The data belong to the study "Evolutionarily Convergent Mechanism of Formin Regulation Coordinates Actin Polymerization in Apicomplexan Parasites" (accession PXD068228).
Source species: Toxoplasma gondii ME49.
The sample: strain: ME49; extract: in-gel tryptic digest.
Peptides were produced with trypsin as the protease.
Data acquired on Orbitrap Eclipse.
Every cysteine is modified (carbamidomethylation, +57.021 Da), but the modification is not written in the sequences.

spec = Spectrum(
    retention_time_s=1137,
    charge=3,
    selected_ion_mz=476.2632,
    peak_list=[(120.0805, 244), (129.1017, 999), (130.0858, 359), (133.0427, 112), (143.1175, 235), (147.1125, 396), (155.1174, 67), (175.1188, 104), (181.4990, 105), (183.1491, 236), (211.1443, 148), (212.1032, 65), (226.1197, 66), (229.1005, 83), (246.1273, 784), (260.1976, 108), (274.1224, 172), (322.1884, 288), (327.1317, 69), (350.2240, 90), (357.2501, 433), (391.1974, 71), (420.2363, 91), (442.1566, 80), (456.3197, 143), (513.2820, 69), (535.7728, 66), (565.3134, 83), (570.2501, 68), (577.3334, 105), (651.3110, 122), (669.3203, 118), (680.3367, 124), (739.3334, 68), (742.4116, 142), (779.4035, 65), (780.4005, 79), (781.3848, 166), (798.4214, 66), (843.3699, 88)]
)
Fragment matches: [(147.1125, "y(1) +K"), (260.1976, "y(2) +L"), (357.2501, "y(3) +P"), (456.3197, "y(4) +V"), (350.2240, "y(6) 2+ +DK"), (513.2820, "y(9) 2+ +PND"), (577.3334, "y(10) 2+ +K"), (274.1224, "b(2) +CI"), (843.3699, "b(7)"), (535.7728, "b(9) 2+ +KV"), (129.1017, "y(1)-H2O"), (130.0858, "y(1)-NH3"), (133.0427, "a(1)"), (246.1273, "a(2)"), (183.1491, "PL-CO internal"), (211.1443, "PL internal"), (212.1032, "PN internal"), (327.1317, "PND internal"), (442.1566, "PNDD internal"), (570.2501, "PNDDK internal"), (669.3203, "PNDDKV internal")]
Proposed peptide: CIKPNDDKVPLK
Confidence: near certain, 99%
Next best: none close
PTMs: only the fixed ones
Theoretical neutral mass: 1425.7650 Da
Precursor error: +1.9 ppm
Matched intensity: 67%
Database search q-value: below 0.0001
Observed mass: 1425.768 Da
Order not fixed by the main ion series: C1-I2, P4-D6